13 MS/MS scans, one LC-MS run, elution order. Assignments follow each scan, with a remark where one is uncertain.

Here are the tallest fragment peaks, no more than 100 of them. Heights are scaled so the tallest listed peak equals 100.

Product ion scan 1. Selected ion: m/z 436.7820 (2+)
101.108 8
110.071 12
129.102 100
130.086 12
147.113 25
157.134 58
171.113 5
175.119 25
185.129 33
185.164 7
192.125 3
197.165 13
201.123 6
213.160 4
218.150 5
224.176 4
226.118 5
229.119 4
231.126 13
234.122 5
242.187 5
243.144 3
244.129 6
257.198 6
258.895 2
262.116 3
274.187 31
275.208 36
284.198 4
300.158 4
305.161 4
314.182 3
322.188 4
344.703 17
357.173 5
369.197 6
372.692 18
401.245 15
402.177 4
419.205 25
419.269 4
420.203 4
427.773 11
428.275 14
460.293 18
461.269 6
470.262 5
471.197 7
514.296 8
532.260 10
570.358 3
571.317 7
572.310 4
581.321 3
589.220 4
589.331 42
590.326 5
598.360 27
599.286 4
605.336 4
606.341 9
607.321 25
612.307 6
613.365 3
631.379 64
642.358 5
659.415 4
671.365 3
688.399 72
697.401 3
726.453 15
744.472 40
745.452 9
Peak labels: {"147.113": "y1 +K", "275.208": "y2 +K", "461.269": "y4 +AD", "631.379": "y6 +GL", "242.187": "b2 +KI", "598.360": "b6", "726.453": "b7 +K", "129.102": "y1-H2O", "130.086": "y1-NH3", "257.198": "y2-H2O", "613.365": "y6-H2O", "224.176": "b2-H2O", "101.108": "a1", "570.358": "a6", "427.773": "parent-H2O 2+", "428.275": "parent-NH3 2+", "284.198": "internal IGL", "300.158": "internal LAD"}
Possible identities:
- KIGLADKK (80%)
Precursor neutral mass: 871.549 Da

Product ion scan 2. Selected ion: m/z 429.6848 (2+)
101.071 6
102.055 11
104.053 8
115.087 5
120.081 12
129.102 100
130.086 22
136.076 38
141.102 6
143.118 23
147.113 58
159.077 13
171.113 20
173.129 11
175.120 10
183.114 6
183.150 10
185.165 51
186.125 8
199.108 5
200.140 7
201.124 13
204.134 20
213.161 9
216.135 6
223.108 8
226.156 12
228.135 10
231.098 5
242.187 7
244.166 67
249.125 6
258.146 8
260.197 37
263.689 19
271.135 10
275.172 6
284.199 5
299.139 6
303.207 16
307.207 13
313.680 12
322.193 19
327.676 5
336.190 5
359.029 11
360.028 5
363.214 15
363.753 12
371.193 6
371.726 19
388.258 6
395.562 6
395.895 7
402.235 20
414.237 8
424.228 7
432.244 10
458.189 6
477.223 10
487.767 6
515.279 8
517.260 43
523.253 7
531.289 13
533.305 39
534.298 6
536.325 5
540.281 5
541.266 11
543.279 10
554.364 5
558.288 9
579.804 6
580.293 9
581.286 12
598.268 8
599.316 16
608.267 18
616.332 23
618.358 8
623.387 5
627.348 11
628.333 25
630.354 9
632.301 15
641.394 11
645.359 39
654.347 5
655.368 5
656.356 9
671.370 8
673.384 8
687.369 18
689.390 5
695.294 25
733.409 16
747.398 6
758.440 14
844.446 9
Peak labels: {"175.120": "y1 +R", "477.223": "y4 +C[+71.0371]GA", "608.267": "y5 +M", "695.294": "y6 +S", "223.108": "a2", "104.053": "M immonium", "136.076": "Y immonium"}
Possible identities:
- YSMC[+71.0371]GAR (65%)
Precursor neutral mass: 857.355 Da
Looks chimeric with: SKKPISITEVGK [z=3] - y1 147.113, y2 204.134, b2 216.135, y4 432.244, b5 554.364, b6 641.394, y7 733.409

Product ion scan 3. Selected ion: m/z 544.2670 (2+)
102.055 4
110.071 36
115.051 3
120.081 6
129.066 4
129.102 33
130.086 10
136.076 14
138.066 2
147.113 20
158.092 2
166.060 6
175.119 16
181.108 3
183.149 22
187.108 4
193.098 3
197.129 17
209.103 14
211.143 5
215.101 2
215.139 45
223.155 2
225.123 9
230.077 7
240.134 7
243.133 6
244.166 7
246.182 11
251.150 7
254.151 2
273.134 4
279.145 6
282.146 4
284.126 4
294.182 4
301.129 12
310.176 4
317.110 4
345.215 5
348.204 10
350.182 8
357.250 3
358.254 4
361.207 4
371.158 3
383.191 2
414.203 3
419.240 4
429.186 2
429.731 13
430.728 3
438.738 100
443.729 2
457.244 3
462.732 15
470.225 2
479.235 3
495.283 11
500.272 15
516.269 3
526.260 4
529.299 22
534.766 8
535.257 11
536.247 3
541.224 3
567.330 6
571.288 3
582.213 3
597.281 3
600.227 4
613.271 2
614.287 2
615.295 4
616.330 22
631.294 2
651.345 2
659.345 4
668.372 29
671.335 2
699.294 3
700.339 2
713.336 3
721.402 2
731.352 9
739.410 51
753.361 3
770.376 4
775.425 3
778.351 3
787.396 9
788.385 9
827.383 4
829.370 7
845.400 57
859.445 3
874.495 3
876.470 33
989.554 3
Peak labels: {"147.113": "y1 +K", "246.182": "y2 +V", "361.207": "y3 +D", "529.299": "y5 +PA", "616.330": "y6 +S", "731.352": "y7 +D", "788.385": "y8 +G", "845.400": "y9 +G", "243.133": "b2 +EI", "129.102": "y1-H2O", "130.086": "y1-NH3", "713.336": "y7-H2O", "770.376": "y8-H2O", "827.383": "y9-H2O", "414.203": "y9-H2O 2+", "225.123": "b2-H2O", "282.146": "b3-H2O", "541.224": "b6-H2O", "102.055": "a1", "215.139": "a2", "535.257": "parent-H2O 2+", "230.077": "internal GGD", "284.126": "internal PAD", "317.110": "internal GGDS", "371.158": "internal DSPA", "383.191": "internal PADV"}
Possible identities:
- EIGGDSPADVK (99%)
Modified residues: none | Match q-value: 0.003 | Protein's organism: Cellulophaga lytica | Precursor neutral mass: 1086.519 Da

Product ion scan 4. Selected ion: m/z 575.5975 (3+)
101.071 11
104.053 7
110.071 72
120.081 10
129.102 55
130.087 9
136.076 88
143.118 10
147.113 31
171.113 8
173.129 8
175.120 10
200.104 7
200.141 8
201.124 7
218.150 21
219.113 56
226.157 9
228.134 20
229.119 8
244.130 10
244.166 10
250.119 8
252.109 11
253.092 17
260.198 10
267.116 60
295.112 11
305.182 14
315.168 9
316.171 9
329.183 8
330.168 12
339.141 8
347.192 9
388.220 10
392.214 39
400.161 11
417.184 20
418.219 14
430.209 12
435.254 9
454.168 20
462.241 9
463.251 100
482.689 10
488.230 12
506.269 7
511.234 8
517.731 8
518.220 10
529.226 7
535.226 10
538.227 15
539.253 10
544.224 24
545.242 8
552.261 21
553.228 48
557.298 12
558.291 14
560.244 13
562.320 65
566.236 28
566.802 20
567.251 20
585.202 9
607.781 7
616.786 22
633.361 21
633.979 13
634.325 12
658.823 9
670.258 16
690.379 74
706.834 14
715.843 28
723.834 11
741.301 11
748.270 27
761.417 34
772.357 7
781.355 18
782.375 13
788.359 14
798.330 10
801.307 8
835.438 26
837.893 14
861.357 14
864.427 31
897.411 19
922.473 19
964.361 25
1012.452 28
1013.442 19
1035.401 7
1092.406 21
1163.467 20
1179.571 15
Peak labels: no assignments
Possible identities: unassigned
Precursor neutral mass: 1723.771 Da

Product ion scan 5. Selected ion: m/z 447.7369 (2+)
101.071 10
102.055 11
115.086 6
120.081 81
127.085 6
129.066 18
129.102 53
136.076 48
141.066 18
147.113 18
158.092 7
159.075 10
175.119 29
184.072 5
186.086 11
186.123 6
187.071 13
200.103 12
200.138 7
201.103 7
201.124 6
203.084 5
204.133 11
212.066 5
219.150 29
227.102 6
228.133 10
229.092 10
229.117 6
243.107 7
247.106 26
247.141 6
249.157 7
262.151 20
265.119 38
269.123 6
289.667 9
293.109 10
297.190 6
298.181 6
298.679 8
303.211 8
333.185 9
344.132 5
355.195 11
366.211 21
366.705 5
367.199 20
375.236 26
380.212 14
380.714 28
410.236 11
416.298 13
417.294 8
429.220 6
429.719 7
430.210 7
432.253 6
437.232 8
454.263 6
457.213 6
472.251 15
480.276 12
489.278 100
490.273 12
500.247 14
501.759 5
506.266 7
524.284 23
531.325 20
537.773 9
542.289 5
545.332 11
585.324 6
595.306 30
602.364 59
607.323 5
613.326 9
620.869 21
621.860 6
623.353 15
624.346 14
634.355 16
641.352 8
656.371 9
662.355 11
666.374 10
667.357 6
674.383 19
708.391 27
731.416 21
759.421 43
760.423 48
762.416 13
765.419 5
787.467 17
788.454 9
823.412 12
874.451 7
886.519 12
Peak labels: {"147.113": "y1 +K", "204.133": "y2 +G", "367.199": "y3 +Y", "480.276": "y4 +L", "595.306": "y5 +D", "708.391": "y6 +I", "823.412": "y7 +D", "187.071": "b2 +AD", "129.102": "y1-H2O", "186.123": "y2-H2O", "159.075": "a2", "136.076": "Y immonium"}
Possible identities:
- ADIDLYGK (90%)
Modified residues: none | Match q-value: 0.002 | Protein's organism: Cellulophaga lytica | Precursor neutral mass: 893.459 Da

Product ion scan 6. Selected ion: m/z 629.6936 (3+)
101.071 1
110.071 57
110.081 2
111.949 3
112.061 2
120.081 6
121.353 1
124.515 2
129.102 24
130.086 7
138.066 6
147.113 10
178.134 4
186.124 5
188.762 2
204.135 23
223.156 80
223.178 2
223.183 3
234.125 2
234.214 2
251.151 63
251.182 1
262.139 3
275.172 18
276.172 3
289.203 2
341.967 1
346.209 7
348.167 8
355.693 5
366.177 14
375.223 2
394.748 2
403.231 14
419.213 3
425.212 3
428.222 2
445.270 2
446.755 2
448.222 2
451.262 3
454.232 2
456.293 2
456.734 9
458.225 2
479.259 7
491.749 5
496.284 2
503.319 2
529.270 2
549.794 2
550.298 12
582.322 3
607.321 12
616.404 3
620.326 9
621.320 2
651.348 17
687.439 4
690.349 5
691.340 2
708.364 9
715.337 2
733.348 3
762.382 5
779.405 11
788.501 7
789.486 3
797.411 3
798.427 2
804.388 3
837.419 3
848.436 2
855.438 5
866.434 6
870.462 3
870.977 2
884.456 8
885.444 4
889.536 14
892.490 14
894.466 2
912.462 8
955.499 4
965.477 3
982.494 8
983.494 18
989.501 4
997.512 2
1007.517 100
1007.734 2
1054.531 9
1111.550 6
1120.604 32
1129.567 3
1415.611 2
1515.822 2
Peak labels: no assignments
Possible identities: unidentified
Precursor neutral mass: 1886.059 Da
Part of the spectrum fits: HIDLQTFGAAGK [z=2] - y1 147.113, y2 204.135, b2 251.151, y3 275.172, y4 346.209, b3 366.177, y5 403.231, b4 479.259, y6 550.298, b5 607.321, y7 651.348, b6 708.364, y8 779.405, b7 855.438, y9 892.490, b8 912.462, b9 983.494, y10 1007.517, b10 1054.531, b11 1111.550, y11 1120.604

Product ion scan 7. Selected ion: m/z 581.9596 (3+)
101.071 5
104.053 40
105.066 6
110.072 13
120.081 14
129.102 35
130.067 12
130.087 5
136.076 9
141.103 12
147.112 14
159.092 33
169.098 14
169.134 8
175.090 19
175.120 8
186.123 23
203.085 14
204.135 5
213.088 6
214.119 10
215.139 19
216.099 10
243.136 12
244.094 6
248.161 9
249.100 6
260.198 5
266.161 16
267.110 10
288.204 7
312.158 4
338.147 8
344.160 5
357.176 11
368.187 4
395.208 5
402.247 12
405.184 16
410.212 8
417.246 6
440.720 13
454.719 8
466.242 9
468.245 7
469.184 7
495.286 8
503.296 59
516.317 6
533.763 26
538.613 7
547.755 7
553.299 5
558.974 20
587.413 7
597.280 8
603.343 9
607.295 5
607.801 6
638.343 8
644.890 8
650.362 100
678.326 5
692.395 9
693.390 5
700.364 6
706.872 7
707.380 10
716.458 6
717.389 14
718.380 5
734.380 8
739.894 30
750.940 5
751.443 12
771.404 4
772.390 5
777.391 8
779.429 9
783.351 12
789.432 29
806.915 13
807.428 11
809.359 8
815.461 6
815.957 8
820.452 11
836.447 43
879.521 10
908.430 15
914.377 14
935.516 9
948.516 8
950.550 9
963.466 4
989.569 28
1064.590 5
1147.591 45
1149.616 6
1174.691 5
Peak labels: {"175.120": "y1 +R", "288.204": "y2 +I", "417.246": "y3 +E", "516.317": "y4 +V", "603.343": "y5 +S", "717.389": "y6 +N", "783.351": "b6", "914.377": "b7 +M", "700.364": "y6-NH3", "104.053": "M immonium", "136.076": "Y immonium"}
Possible identities:
- NYDRYAMINSVEIR (85%)
Modified residues: none | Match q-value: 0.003 | Protein's organism: Cellulophaga lytica | Precursor neutral mass: 1742.857 Da
Looks chimeric with: IENVIGKPLSPYAITK [z=3] - y1 147.112, b2 243.136, y2 248.161, b3 357.176, y6 692.395, y7 779.429, y9 989.569, y11 1174.691

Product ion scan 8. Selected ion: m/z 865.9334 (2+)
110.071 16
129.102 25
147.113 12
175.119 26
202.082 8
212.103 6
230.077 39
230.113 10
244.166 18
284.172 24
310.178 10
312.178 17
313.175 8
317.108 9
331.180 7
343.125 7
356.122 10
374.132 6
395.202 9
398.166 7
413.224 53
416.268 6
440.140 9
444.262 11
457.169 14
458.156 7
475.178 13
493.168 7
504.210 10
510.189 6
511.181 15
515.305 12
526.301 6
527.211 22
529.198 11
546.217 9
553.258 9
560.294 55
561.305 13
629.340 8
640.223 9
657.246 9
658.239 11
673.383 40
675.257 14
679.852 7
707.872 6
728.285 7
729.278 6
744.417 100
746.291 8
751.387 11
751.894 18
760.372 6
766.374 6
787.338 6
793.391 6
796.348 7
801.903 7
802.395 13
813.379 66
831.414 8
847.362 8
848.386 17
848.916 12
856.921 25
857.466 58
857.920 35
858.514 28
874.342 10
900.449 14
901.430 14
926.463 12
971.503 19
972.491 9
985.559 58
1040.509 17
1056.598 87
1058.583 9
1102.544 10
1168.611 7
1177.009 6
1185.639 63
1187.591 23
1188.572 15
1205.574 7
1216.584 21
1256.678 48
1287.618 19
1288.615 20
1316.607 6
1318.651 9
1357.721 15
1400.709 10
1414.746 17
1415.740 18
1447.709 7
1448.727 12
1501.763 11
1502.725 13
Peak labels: no assignments
Possible identities: no reliable match
Precursor neutral mass: 1729.852 Da

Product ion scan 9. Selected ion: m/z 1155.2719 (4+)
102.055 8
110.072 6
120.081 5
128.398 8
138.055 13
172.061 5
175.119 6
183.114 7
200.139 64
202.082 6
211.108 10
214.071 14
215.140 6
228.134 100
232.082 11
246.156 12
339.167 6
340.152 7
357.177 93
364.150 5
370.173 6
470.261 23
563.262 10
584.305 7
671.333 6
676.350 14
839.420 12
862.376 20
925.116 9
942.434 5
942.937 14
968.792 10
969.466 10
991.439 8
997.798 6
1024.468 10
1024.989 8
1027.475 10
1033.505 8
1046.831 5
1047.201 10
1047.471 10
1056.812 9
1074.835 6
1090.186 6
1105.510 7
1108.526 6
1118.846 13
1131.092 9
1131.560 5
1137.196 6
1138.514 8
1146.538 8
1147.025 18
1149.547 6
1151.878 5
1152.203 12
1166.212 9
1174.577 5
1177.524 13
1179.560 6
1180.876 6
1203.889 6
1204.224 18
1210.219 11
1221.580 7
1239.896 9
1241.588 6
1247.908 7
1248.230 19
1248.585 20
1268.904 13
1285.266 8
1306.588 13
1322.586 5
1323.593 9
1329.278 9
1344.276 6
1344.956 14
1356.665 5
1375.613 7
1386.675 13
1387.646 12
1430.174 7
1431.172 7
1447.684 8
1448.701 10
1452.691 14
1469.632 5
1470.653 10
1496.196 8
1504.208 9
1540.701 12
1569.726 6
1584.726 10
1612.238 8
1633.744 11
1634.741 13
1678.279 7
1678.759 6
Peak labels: no assignments
Possible identities: no confident match
Precursor neutral mass: 4617.058 Da

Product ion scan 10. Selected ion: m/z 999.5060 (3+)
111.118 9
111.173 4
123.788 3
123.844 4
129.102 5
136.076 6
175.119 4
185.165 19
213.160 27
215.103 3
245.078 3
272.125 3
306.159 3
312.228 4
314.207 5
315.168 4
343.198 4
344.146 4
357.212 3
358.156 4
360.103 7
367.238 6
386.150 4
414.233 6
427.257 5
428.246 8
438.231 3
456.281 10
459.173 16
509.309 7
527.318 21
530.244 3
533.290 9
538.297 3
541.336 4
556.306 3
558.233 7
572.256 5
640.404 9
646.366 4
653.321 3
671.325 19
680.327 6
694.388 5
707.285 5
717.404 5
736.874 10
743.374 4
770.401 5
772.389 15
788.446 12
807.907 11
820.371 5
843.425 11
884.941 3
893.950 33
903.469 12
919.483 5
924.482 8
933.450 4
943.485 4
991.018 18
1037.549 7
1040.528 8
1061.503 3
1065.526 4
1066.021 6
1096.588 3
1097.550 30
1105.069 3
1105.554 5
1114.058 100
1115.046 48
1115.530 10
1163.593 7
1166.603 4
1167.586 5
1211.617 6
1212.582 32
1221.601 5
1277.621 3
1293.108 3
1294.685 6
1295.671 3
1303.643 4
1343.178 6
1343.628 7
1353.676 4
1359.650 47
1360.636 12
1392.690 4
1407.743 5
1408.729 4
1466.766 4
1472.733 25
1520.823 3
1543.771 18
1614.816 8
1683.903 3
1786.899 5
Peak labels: no assignments
Possible identities: no peptide assigned
Precursor neutral mass: 2995.496 Da
Part of the spectrum fits: IVTAAALFDGHDAAINIMR [z=2] - y1 175.119, b2 213.160, y2 306.159, b3 314.207, b5 456.281, b6 527.318, y4 533.290, b7 640.404, y5 646.366, y6 717.404, y7 788.446, y8 903.469, y9 1040.528, y10 1097.550, y11 1212.582, b14 1353.676, y12 1359.650, b15 1466.766, y13 1472.733, y14 1543.771, y17 1786.899

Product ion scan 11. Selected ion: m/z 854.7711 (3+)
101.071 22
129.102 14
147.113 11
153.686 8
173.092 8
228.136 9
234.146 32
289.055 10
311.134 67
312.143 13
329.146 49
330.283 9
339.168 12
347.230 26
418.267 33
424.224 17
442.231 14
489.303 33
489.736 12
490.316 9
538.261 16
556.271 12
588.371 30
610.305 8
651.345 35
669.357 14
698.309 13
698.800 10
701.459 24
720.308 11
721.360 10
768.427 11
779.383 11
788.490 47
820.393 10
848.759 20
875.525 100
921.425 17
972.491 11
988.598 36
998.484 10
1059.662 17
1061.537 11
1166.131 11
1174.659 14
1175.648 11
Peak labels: no assignments
Possible identities: no reliable match
Precursor neutral mass: 2561.291 Da

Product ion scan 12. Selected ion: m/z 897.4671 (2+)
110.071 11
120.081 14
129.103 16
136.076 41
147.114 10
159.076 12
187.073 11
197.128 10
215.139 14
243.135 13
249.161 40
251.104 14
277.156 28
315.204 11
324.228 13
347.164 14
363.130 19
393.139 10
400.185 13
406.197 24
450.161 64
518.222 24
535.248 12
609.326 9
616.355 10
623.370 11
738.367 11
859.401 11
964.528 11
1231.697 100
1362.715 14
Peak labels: {"147.114": "y1 +K", "609.326": "y5", "738.367": "y6 +E", "964.528": "y8 +IL", "1231.697": "y11 +PGI", "616.355": "y11 2+", "393.139": "b3 +DYN", "450.161": "b4 +G", "129.103": "y1-H2O", "251.104": "a2", "159.076": "internal EG-CO", "187.073": "internal EG", "215.139": "internal LE-CO", "243.135": "internal LE", "249.161": "internal LY-CO", "277.156": "internal LY", "406.197": "internal ELY", "136.076": "Y immonium"}
Possible identities:
- DYNGLPGIILELYEGK (90%)
Modified residues: none | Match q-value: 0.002 | Protein's organism: Cellulophaga lytica | Precursor neutral mass: 1792.920 Da

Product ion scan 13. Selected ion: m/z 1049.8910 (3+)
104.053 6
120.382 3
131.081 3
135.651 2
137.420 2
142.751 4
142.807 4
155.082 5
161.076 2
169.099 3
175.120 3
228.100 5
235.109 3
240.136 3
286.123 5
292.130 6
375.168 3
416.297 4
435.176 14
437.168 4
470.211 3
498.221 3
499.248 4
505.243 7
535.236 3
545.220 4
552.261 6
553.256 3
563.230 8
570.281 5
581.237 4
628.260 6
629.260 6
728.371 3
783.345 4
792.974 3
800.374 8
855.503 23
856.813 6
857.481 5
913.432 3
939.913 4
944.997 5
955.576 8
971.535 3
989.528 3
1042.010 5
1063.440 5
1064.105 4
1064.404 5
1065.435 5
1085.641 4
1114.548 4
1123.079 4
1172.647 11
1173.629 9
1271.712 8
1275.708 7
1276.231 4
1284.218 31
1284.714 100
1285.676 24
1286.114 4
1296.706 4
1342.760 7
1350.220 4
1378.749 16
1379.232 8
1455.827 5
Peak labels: {"175.120": "y1 +R", "416.297": "y3 +KI", "855.503": "y7", "1172.647": "y10 +SMV", "1271.712": "y11 +V", "1342.760": "y12 +A", "1455.827": "y13 +L", "1064.105": "y19 2+", "1284.218": "y23 2+", "581.237": "b6", "1275.708": "y23-NH3 2+", "228.100": "b3-H2O", "375.168": "b4-H2O", "563.230": "b6-H2O", "131.081": "a2", "286.123": "internal GMP", "292.130": "internal SFG", "570.281": "internal PTEIE", "104.053": "M immonium"}
Possible identities:
- GTSFGMPTEIETELAKLAVSMVPNIDKIR (90%)
Modified residues: none | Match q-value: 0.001 | Protein's organism: Cellulophaga lytica | Precursor neutral mass: 3146.651 Da

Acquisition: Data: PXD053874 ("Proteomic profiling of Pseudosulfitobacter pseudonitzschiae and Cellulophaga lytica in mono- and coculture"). The study covers Cellulophaga lytica and Pseudosulfitobacter pseudonitzschiae. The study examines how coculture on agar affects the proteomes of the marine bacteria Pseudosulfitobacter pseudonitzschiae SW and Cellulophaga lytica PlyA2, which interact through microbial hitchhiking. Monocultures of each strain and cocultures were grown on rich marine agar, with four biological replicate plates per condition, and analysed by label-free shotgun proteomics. Protein cleavage by trypsin. Spectra were recorded on Orbitrap Exploris 480 using HCD fragmentation.